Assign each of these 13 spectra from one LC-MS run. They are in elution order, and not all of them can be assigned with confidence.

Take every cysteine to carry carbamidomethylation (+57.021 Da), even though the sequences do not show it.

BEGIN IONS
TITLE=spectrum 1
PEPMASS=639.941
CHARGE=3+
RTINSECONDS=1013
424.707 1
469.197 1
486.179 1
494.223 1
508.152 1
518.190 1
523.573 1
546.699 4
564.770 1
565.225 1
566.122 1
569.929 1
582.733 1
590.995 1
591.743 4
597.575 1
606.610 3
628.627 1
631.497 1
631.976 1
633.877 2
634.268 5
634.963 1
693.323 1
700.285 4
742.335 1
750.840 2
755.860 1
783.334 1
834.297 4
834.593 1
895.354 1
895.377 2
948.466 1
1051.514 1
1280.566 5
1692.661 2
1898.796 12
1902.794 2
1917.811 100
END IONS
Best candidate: KPSTSGQNFHSDVDY[+79.9663]R, 0.90
Observed mass: 1916.801 Da
Peak labels: 834.297 y6, 486.179 y7^2, 1692.661 y14, 895.354 y15^2, 693.323 b13^2, 750.840 b14^2, 700.285 y11-H2O^2, 742.335 b14-NH3^2, 634.268 prec-NH3^3, 1917.811 prec

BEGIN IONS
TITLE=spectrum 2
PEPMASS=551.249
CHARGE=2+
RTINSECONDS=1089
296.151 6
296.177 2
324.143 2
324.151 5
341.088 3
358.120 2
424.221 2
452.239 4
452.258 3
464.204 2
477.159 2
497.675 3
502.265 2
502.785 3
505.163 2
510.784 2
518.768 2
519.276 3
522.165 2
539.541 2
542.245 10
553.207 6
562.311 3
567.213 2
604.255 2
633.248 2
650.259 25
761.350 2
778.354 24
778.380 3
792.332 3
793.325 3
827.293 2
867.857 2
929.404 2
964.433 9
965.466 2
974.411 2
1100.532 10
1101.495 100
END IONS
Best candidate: HWKPY[+79.9663]YK, 0.85; alternatively HWKPYY[+79.9663]K, 0.15
Observed mass: 1100.483 Da
Peak labels, taking the likeliest candidate: 553.207 y3, 650.259 y4, 778.354 y5, 964.433 y6, 324.143 b2, 452.239 b3, 792.332 b5, 296.151 a2, 502.265 prec-H3PO4^2, 542.245 prec-H2O^2, 1101.495 prec

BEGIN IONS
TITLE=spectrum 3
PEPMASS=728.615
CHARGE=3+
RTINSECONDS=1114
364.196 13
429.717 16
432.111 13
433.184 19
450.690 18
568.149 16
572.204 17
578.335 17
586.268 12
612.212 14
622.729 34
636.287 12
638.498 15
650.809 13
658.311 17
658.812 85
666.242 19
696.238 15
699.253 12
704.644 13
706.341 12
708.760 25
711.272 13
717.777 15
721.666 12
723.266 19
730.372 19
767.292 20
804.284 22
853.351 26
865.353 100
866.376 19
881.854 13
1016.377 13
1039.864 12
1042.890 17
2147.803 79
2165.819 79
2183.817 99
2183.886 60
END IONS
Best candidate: TTRT[+79.9663]PDTSTY[+79.9663]CYETAEK, 0.40; alternatively TTRT[+79.9663]PDTSTYCY[+79.9663]ETAEK, 0.15; alternatively TT[+79.9663]RTPDTSTY[+79.9663]CYETAEK, 0.10; alternatively T[+79.9663]TRTPDTSTY[+79.9663]CYETAEK, 0.10
Observed mass: 2182.823 Da
Peak labels, taking the likeliest candidate: 450.690 y7^2, 572.204 y8^2, 622.729 y9^2, 666.242 y10^2, 853.351 b7, 804.284 b12^2, 2183.817 prec

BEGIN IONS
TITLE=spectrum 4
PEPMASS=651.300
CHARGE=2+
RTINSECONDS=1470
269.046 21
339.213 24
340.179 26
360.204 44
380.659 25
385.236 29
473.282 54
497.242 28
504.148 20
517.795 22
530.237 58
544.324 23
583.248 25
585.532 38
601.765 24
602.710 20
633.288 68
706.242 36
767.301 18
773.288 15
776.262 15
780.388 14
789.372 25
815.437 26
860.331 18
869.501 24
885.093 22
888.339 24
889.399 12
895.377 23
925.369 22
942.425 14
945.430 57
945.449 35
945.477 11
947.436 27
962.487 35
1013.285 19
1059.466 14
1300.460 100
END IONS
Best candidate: ELNGTY[+79.9663]AIAGGR, 0.55; alternatively ELNGT[+79.9663]YAIAGGR, 0.30
Observed mass: 1300.585 Da
Peak labels, taking the likeliest candidate: 360.204 y4, 473.282 y5, 544.324 y6, 945.430 y9, 1059.466 y10, 530.237 y10^2, 497.242 b5-H2O, 925.369 b8-NH3

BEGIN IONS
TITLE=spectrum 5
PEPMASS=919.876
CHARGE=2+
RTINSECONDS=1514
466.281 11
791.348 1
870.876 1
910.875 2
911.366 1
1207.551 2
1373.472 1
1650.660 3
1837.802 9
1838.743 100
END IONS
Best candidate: STAY[+79.9663]EDYYYHPPPR, 0.45
Observed mass: 1837.737 Da
Peak labels: 466.281 y4, 1207.551 y9, 1650.660 y12, 1373.472 b10, 870.876 prec-H3PO4^2, 910.875 prec-H2O^2, 911.366 prec-NH3^2, 1838.743 prec

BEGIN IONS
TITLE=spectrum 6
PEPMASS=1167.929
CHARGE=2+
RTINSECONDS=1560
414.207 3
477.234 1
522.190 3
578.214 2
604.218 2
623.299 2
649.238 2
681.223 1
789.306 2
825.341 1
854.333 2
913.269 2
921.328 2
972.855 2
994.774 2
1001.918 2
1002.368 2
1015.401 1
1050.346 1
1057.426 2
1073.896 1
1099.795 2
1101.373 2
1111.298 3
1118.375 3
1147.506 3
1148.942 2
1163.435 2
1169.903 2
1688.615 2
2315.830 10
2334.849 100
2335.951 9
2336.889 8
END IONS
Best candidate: FEDEGAGFEESSETGDY[+79.9663]EEK, 0.30; alternatively FEDEGAGFEES[+79.9663]SETGDYEEK, 0.15; alternatively FEDEGAGFEESSET[+79.9663]GDYEEK, 0.15
Observed mass: 2333.843 Da
Peak labels, taking the likeliest candidate: 921.328 y7, 1050.346 y8, 578.214 b5, 649.238 b6, 2334.849 prec

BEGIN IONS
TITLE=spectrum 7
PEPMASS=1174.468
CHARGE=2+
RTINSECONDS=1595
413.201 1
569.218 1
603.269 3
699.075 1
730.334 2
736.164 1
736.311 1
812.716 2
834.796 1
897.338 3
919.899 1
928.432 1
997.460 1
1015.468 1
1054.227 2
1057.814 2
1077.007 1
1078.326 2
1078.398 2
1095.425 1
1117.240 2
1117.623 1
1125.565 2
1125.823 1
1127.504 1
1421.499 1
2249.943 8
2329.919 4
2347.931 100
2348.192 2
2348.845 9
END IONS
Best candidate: SLSNSNPDISGT[+79.9663]PTS[+79.9663]PDDEVR, 0.80
Observed mass: 2346.921 Da
Peak labels: 730.334 y6, 897.338 y7, 1095.425 y9, 603.269 b6, 928.432 b9, 1015.468 b10, 1078.398 y9-NH3, 997.460 b10-H2O, 2347.931 prec

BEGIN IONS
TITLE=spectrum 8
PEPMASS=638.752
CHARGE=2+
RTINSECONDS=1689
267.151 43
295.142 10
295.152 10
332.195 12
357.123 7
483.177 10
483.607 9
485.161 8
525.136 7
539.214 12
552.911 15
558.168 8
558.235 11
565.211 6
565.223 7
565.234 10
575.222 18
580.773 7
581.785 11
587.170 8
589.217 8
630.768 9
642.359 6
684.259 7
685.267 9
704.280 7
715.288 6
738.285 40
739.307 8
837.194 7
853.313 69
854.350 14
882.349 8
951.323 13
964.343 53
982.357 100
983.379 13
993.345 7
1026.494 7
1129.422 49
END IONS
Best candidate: FFEDYY[+79.9663]GQK, 0.98
Observed mass: 1275.489 Da
Peak labels: 332.195 y3, 575.222 y4, 738.285 y5, 853.313 y6, 982.357 y7, 1129.422 y8, 565.211 y8^2, 295.142 b2, 539.214 b4, 964.343 y7-H2O, 684.259 b5-H2O, 267.151 a2

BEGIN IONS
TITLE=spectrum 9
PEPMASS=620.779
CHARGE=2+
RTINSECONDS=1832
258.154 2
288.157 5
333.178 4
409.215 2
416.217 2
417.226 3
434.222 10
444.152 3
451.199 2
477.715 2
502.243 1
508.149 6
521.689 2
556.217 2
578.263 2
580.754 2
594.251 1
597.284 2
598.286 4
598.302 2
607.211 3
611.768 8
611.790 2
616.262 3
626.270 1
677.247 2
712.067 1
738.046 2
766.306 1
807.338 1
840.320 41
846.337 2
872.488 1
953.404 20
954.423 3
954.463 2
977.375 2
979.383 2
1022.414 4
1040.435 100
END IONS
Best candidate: SISLY[+79.9663]YTGEK, 0.80; alternatively SISLYY[+79.9663]TGEK, 0.20
Observed mass: 1239.543 Da
Peak labels, taking the likeliest candidate: 333.178 y3, 434.222 y4, 597.284 y5, 840.320 y6, 953.404 y7, 1040.435 y8, 288.157 b3, 807.338 b6, 416.217 y4-H2O, 1022.414 y8-H2O, 611.768 prec-H2O^2, 444.152 internal SLY[+79.9663], 508.149 internal Y[+79.9663]YT

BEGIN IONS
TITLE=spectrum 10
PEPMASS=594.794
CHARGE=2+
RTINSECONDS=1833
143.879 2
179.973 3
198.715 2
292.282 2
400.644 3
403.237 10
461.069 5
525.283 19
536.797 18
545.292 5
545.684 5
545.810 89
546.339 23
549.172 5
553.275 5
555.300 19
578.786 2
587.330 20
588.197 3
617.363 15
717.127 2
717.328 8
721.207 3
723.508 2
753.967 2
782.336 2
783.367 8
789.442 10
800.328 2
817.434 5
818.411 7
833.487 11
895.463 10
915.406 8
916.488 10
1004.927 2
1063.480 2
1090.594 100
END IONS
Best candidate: RTFS[+79.9663]LTEVR, 0.75; alternatively RT[+79.9663]FSLTEVR, 0.25
Observed mass: 1187.573 Da
Peak labels, taking the likeliest candidate: 403.237 y3, 617.363 y5, 915.406 b7, 587.330 b5-H3PO4, 817.434 b7-H3PO4, 916.488 b8-H3PO4, 545.810 prec-H3PO4^2

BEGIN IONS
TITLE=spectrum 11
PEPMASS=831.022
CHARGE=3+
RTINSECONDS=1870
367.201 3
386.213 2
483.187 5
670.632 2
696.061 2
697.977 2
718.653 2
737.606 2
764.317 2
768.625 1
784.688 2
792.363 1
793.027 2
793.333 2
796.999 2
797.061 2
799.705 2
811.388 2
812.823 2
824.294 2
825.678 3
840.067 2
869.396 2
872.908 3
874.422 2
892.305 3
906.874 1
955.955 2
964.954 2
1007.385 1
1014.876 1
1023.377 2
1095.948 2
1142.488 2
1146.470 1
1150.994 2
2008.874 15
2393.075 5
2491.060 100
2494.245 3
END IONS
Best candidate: LSTT[+79.9663]PS[+79.9663]PTSSLHEDGVEDFRR, 0.25; alternatively LS[+79.9663]TTPS[+79.9663]PTSSLHEDGVEDFRR, 0.25
Observed mass: 2490.044 Da
Peak labels, taking the likeliest candidate: 872.908 y15^2, 2008.874 y17, 764.317 y19^3, 793.333 y20^3, 483.187 b4, 1007.385 b18^2, 955.955 y17-H3PO4^2, 2491.060 prec

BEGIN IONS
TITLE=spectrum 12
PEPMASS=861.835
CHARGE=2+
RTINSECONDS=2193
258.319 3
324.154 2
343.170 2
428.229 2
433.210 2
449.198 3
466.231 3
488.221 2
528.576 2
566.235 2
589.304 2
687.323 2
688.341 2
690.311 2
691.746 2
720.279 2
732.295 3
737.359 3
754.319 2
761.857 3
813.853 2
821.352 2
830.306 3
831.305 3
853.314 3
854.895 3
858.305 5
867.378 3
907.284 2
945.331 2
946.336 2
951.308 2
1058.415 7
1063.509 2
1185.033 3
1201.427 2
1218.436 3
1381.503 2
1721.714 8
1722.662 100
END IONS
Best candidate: [+42.0106]-ETSSMLSS[+79.9663]LNDECK, 0.30; alternatively [+42.0106]-ETSSMLS[+79.9663]SLNDECK, 0.20; alternatively [+42.0106]-ETSS[+79.9663]MLSSLNDECK, 0.05
Observed mass: 1721.655 Da
Peak labels, taking the likeliest candidate: 945.331 b8, 1058.415 b9, 853.314 prec-NH3^2, 1722.662 prec, 946.336 b8+i

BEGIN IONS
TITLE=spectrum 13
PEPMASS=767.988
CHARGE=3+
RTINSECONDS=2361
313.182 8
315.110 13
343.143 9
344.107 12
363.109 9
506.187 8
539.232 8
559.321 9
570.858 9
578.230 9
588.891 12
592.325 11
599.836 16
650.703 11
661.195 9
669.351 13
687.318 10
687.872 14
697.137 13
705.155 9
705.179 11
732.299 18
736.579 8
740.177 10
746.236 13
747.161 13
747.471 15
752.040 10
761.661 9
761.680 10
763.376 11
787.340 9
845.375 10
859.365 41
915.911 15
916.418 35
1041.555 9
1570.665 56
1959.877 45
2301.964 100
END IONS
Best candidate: Y[+79.9663]VELFLNSTAGASGGAY[+79.9663]EHR, 0.55; alternatively Y[+79.9663]VELFLNSTAGAS[+79.9663]GGAYEHR, 0.30
Observed mass: 2300.942 Da
Peak labels, taking the likeliest candidate: 578.230 y11^2, 1570.665 y15, 859.365 y16^2, 915.911 y17^2, 1959.877 y18, 732.299 b5, 845.375 b6, 315.110 a2, 2301.964 prec

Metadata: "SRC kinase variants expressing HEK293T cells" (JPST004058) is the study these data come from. Derived from Homo sapiens. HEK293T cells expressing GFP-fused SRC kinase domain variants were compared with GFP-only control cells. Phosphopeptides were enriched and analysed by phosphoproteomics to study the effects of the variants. Experimental condition: strain: HEK293T; material: cell lysate; extract: TiO2 phosphopeptide enrichment. Proteolysis: trypsin.